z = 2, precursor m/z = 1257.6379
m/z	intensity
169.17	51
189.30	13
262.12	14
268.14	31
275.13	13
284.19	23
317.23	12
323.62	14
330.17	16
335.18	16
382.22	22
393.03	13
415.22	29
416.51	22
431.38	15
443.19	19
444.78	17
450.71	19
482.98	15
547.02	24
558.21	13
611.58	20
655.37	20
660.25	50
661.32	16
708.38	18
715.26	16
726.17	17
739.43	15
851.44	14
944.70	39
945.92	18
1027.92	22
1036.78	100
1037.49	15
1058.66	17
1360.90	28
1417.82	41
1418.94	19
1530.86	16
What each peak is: 317.23 y3 +AAR, 660.25 y6 +LET, 944.70 y9 +NAV, 1360.90 y13, 1417.82 y14 +G, 1530.86 y15 +I, 1036.78 y20++, 330.17 b3 +[-17.0265]-QFA, 443.19 b4 +I, 611.58 b6 +PA, 415.22 a4, 661.32 y6 iso1, 1418.94 y14 iso1
Peptide call: [-17.0265]-QFAIPAVNC[+57.0215]IGTDSINAVLETAAR, high, 90%
Modifications: cyclisation to pyroglutamate on the N-terminus and carbamidomethylation on C9; Chemical formula: C109H176N30O36S; Share of listed intensity explained: 44%; Backbone bonds with an ion: 9 of 23

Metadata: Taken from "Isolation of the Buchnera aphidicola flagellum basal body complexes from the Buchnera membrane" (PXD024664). Biological source: Buchnera aphidicola str. APS (Acyrthosiphon pisum). Peptides were generated by digestion with trypsin. The mass spectrometer was Orbitrap Fusion. Fragment masses are of low resolution, good to about 0.5 m/z.